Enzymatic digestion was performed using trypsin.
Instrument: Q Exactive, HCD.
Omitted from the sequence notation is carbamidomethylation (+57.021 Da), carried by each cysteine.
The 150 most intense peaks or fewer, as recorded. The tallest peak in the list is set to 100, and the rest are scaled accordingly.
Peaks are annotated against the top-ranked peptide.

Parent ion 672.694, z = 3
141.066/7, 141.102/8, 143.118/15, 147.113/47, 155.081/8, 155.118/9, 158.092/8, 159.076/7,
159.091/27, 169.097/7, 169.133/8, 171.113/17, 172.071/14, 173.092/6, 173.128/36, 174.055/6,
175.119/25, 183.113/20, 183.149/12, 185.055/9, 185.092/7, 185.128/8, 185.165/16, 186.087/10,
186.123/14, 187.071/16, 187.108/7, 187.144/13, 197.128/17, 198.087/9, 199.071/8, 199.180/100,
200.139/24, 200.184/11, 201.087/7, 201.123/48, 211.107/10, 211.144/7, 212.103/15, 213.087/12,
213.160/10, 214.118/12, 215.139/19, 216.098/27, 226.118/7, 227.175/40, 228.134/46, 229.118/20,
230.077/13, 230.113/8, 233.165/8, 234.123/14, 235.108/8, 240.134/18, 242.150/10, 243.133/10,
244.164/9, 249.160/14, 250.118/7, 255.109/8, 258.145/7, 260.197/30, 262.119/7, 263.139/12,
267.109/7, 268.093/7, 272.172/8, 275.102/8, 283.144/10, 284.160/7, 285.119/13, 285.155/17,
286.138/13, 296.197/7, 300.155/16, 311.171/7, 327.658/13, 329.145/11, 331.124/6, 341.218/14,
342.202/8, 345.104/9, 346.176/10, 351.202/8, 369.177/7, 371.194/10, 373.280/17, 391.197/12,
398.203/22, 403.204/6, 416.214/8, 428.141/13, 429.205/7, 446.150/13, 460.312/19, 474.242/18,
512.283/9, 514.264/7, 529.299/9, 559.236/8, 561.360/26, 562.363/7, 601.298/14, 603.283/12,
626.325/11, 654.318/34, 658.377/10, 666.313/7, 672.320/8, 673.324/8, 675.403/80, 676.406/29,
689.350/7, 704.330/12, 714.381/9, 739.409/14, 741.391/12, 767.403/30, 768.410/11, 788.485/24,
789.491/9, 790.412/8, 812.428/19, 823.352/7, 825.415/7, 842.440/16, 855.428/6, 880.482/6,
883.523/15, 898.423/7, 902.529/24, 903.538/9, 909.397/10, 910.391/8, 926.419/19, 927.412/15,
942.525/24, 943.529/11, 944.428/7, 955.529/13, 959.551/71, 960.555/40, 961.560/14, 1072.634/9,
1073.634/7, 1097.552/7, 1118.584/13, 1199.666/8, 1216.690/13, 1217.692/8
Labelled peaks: 147.113 (y1 +K), 260.197 (y2 +L), 373.280 (y3 +L), 187.144 (y3(2+)), 460.312 (y4 +S), 561.360 (y5 +T), 675.403 (y6 +N), 788.485 (y7 +L), 902.529 (y8 +N), 959.551 (y9 +G), 1072.634 (y10 +L), 1216.690 (y12 +GS), 227.175 (b2 +LL), 342.202 (b3 +D), 944.428 (b9), 658.377 (y6-NH3), 942.525 (y9-NH3), 1199.666 (y12-NH3), 926.419 (b9-H2O), 199.180 (a2), 240.134 (internal GSL-H2O), 258.145 (internal GSL), 285.155 (internal LGN), 331.124 (internal DNT), 345.104 (internal DDN), 416.214 (internal LNTS), 446.150 (internal DDNT), 200.184 (a2 isotope), 562.363 (y5 isotope), 676.406 (y6 isotope), 789.491 (y7 isotope), 903.538 (y8 isotope), 943.529 (y9-NH3 isotope), 960.555 (y9 isotope), 961.560 (y9 2nd isotope), 1073.634 (y10 isotope), 1217.692 (y12 isotope)
Peptide call: LLDDNTQGSLGNLNTSLLK
Est. probability: 99%
Runners-up: none found
Elemental formula: C85H146N24O32
Monoisotopic mass: 2015.0535 Da
Intensity explained: 37%
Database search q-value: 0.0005
Observed mass: 2015.060 Da